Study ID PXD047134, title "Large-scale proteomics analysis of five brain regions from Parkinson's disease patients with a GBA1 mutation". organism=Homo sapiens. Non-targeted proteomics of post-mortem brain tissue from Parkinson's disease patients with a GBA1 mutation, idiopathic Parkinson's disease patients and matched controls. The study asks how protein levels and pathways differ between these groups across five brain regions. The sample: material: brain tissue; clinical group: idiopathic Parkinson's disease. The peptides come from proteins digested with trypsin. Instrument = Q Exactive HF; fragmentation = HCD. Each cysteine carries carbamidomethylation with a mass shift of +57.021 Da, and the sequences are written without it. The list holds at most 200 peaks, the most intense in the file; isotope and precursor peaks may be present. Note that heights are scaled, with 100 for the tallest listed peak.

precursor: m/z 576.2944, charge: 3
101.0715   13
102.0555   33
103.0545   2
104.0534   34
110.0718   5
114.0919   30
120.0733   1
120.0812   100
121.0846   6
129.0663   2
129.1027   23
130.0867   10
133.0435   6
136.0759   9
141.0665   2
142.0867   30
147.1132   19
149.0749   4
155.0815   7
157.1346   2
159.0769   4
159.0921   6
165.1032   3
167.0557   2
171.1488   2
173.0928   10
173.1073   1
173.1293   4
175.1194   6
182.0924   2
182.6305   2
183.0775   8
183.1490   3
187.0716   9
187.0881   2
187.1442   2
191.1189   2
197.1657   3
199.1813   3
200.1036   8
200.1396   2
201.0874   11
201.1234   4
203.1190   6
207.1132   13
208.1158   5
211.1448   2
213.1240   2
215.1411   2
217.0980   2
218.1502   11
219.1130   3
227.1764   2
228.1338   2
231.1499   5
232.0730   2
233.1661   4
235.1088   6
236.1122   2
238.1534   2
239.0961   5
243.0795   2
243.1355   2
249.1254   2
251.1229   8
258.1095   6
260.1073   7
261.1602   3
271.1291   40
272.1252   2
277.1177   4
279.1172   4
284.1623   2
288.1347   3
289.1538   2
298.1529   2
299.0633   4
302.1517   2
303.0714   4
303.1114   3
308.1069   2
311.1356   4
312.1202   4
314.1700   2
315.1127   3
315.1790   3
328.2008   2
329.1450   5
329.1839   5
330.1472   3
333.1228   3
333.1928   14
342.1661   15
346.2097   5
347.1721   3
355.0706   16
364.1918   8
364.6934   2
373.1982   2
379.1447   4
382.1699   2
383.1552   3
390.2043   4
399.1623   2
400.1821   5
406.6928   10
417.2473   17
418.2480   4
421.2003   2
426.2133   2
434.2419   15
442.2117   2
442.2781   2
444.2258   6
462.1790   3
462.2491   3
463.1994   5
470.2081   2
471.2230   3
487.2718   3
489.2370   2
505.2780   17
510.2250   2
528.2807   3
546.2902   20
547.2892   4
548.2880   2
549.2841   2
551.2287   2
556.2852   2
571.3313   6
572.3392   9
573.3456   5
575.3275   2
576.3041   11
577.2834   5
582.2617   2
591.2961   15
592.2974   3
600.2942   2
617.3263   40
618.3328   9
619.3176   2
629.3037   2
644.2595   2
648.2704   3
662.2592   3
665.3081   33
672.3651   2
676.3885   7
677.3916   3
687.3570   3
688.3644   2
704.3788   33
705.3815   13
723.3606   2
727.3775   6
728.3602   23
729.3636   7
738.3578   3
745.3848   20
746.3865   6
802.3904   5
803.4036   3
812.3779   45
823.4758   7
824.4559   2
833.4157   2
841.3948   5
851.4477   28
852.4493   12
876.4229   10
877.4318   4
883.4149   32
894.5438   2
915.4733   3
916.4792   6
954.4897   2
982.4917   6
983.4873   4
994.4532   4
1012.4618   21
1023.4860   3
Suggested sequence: KWEFIFMQAEAQAK, high
PTMs: none | Theoretical neutral mass: 1725.8549 Da | Share of listed intensity explained: 47% | Bond coverage: 12 of 13 | Protein: Regulator of G-protein signaling 7 (RGS7, P49802) | Measured neutral mass: 1725.861 Da | Order not fixed by the main ion series: K1-W2
Annotated peaks:
- 101.0715: imm(Q)
- 102.0555: imm(E)
- 104.0534: imm(M)
- 120.0812: imm(F)
- 121.0846: imm(F) isotope
- 129.1027: y1-18
- 130.0867: y1-17
- 147.1132: y1
- 159.0921: imm(W)
- 200.1396: y2-18
- 201.1234: y2-17
- 218.1502: y2
- 272.1252: int. AEA
- 298.1529: b2-17
- 311.1356: int. QAE-18
- 315.1790: b2
- 328.2008: y3-18
- 329.1450: int. QAE
- 329.1839: y3-17
- 346.2097: y3
- 364.1918: y7-18^2+
- 364.6934: y7-18^2+ isotope
- 373.1982: y7^2+
- 390.2043: int. EFI
- 400.1821: int. QAEA
- 417.2473: y4
- 418.2480: y4 isotope
- 426.2133: b3-18
- 444.2258: b3
- 463.1994: int. WEF
- 528.2807: y5-18
- 546.2902: y5
- 547.2892: y5 isotope
- 548.2880: y5 2nd isotope
- 591.2961: b4
- 592.2974: b4 isotope
- 600.2942: y6-17
- 617.3263: y6
- 618.3328: y6 isotope
- 676.3885: a5
- 677.3916: a5 isotope
- 687.3570: b5-17
- 688.3644: b5-17 isotope
- 704.3788: b5
- 705.3815: b5 isotope
- 727.3775: y7-18
- 728.3602: y7-17
- 729.3636: y7-17 isotope
- 745.3848: y7
- 746.3865: y7 isotope
- 851.4477: b6
- 852.4493: b6 isotope
- 876.4229: y8
- 877.4318: y8 isotope
- 954.4897: a7
- 982.4917: b7
- 983.4873: b7 isotope
- 1023.4860: y9